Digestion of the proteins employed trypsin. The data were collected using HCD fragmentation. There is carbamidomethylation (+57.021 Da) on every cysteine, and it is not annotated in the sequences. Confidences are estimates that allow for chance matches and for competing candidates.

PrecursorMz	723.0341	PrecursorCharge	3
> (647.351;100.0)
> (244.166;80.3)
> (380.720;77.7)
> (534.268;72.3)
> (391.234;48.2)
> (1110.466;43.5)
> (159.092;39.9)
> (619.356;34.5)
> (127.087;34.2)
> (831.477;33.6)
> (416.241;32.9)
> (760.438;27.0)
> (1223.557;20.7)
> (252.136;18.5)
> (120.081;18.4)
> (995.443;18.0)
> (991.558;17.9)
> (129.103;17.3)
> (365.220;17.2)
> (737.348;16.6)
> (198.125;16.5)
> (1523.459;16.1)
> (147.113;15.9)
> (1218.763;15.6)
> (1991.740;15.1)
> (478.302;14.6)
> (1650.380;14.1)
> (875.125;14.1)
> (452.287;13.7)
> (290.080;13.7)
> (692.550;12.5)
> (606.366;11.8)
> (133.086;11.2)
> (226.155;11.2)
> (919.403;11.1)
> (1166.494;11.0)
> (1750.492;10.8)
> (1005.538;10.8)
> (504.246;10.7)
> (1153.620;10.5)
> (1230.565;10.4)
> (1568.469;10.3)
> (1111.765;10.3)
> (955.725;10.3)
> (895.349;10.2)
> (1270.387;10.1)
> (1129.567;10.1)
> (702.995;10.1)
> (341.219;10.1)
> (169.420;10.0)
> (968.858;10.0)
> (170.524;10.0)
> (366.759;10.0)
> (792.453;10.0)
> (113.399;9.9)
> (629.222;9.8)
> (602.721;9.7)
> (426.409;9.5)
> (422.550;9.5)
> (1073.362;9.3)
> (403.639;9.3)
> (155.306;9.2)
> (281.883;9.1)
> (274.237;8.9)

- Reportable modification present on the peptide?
  No, nothing to report.

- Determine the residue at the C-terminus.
  K (lysine).

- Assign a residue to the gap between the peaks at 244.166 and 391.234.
  The spacing comes out at 147.068. That corresponds to phenylalanine (F), residue mass 147.068.

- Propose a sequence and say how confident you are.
  PANPPGLLALLDEECWFPK [99%]

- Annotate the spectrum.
  120.081 -> F immonium, 129.103 -> y1-H2O, 147.113 -> y1, 159.092 -> W immonium, 226.155 -> y2-H2O, 244.166 -> y2, 252.136 -> int PPG, 290.080 -> int EC, 365.220 -> int PPGL, 391.234 -> y3, 452.287 -> int PGLLA, 478.302 -> int PPGLL, 534.268 -> b6, 619.356 -> a7, 647.351 -> b7, 737.348 -> y5, 760.438 -> b8, 831.477 -> b9, 995.443 -> y7, 1110.466 -> y8, 1223.557 -> y9

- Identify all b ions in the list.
  b6, b7, b8 and b9.

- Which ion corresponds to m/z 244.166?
  Assignment for m/z 244.166: y2, i.e. the last 2 residues (PK), charge 1+.

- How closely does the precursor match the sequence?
  The expected m/z is 723.0346, making the error -0.7 ppm.